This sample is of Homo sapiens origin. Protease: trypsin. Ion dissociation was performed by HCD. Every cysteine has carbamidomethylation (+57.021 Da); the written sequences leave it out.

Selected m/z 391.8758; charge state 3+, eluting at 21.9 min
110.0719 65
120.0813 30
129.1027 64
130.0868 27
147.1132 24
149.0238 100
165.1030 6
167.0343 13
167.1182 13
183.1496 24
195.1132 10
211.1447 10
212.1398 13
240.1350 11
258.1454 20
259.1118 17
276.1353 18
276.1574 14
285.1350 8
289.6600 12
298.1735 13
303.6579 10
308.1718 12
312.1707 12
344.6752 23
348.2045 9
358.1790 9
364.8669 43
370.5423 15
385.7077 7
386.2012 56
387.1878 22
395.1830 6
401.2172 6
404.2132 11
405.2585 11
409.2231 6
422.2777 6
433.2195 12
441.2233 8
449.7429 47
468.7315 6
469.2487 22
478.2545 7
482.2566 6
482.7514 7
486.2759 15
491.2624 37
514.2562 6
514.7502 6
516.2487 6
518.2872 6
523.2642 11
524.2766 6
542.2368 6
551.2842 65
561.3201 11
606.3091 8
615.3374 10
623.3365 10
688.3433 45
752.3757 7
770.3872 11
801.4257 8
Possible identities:
  KM(ox)PIHFQEK, probability 99%
Molecular formula: C53H84N14O14S; Intensity explained: 70%; Cleavages seen: 8 of 8; Organism: Homo sapiens; Precursor neutral mass: 1172.606 Da; Order not fixed by the main ion series: none
Peak identities: Imm-H = 110.0719; Imm-F = 120.0813; y1-H2O = 129.1027; y1-NH3 = 130.0868; y1 = 147.1132; internal PI-CO = 183.1496; internal PI = 211.1447; b2-CH4SO = 212.1398; y2-H2O = 258.1454; b2-NH3 = 259.1118; b2 = 276.1353; y2 = 276.1574; internal HF = 285.1350; b5-NH3^2+ = 303.6579; b5^2+ = 312.1707; y5^2+ = 344.6752; internal PIH = 348.2045; internal M(ox)PI = 358.1790; parent-CH4SO^3+ = 370.5423; b6^2+ = 385.7077; parent-NH3^3+ = 386.2012; y3-NH3 = 387.1878; y6^2+ = 401.2172; y3 = 404.2132; b4-CH4SO = 422.2777; b7-NH3^2+ = 441.2233; y7^2+ = 449.7429; b4-NH3 = 469.2487; b4 = 486.2759; y8-CH4SO^2+ = 491.2624; b8^2+ = 514.2562; y8-NH3^2+ = 514.7502; y8^2+ = 523.2642; internal HFQE = 542.2368; y4 = 551.2842; b5-NH3 = 606.3091; b5 = 623.3365; y5 = 688.3433; internal PIHFQE = 752.3757; y6 = 801.4257